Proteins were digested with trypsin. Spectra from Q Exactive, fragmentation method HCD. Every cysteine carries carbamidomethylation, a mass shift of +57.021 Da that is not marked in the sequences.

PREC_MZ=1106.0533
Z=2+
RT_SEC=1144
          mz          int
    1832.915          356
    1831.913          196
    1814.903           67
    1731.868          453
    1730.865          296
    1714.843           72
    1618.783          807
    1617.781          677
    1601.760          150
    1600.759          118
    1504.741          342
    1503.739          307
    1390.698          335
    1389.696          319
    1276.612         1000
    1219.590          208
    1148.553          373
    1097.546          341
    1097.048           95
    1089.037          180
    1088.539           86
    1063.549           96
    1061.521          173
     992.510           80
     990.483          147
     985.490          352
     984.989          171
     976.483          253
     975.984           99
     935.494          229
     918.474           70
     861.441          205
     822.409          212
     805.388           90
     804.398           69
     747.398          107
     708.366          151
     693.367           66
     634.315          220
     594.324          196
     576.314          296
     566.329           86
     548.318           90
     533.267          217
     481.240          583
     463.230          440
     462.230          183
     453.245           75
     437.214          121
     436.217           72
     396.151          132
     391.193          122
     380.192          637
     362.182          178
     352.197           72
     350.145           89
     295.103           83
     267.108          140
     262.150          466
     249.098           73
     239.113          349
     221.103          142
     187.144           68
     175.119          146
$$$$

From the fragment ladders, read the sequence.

The 2+ precursor at m/z 1106.0533 corresponds to a neutral mass of 2210.092 Da.

y series | from C-terminus | start H2O + H+ (19.018):
y1 175.119: +156.101 = R
y2 262.150: +87.031 = S
y3 391.193: +129.043 = E
y4 462.230: +71.037 = A
y5 533.267: +71.037 = A
y6 634.315: +101.048 = T
y7 747.398: +113.083 = L/I
y8 861.441: +114.043 = N
y9 990.483: +129.042 = E
y10 1061.521: +71.038 = A
y11 1148.553: +87.032 = S
y12 1219.590: +71.037 = A
y13 1276.612: +57.022 = G
y14 1389.696: +113.084 = L/I
y15 1503.739: +114.043 = N
y16 1617.781: +114.042 = N
y17 1730.865: +113.084 = L/I
y18 1831.913: +101.048 = T
Remainder from the last y ion to MH+: 379.19 = a stretch that the mass alone does not identify

b ladder, read from the N-terminal end, beginning with a proton (1.007):
b 380.192: +379.185 = a stretch that the mass alone does not identify
b 481.240: +101.048 = T
b 594.324: +113.084 = L/I
b 708.366: +114.042 = N
b 822.409: +114.043 = N
b 935.494: +113.085 = L/I
b 992.510: +57.016 = G
b 1063.549: +71.039 = A

Combined: [379.185 Da]TLNNLGASAENLTAAESR. These steps give only the mass of each gap. Mass does not tell L from I, so L stands for either.

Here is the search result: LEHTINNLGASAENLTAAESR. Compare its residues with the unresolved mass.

- LEH: calculated 379.186, observed 379.185
Calculated mass 2210.093 Da; observed 2210.092 Da.

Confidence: high, 99%
Fragment annotation: y(1) (175.119); int HT-H2O (221.103); int HT (239.113); int EH-H2O (249.098); y(2) (262.150); int EH (267.108); a(3) (352.197); b(3)-H2O (362.182); b(3) (380.192); y(3) (391.193); a(4) (453.245); y(4) (462.230); b(4)-H2O (463.230); b(4) (481.240); y(5) (533.267); a(5) (566.329); b(5)-H2O (576.314); b(5) (594.324); y(6) (634.315); b(6) (708.366); y(7) (747.398); b(7)-H2O (804.398); b(7)-NH3 (805.388); b(7) (822.409); y(8) (861.441); b(8)-NH3 (918.474); b(8) (935.494); y(19)-H2O(2+) (975.984); y(19)-NH3(2+) (976.483); y(19)(2+) (984.989); y(19)(2+) isotope (985.490); y(9) (990.483); b(9) (992.510); y(10) (1061.521); b(10) (1063.549); p-H2O(2+) (1097.048); p-NH3(2+) (1097.546); y(11) (1148.553); y(12) (1219.590); y(13) (1276.612); y(14) (1389.696); y(14) isotope (1390.698); y(15) (1503.739); y(15) isotope (1504.741); y(16)-NH3 (1600.759); y(16)-NH3 isotope (1601.760); y(16) (1617.781); y(16) isotope (1618.783); y(17) (1730.865); b(17)-H2O (1731.868); y(18) (1831.913); y(18) isotope (1832.915)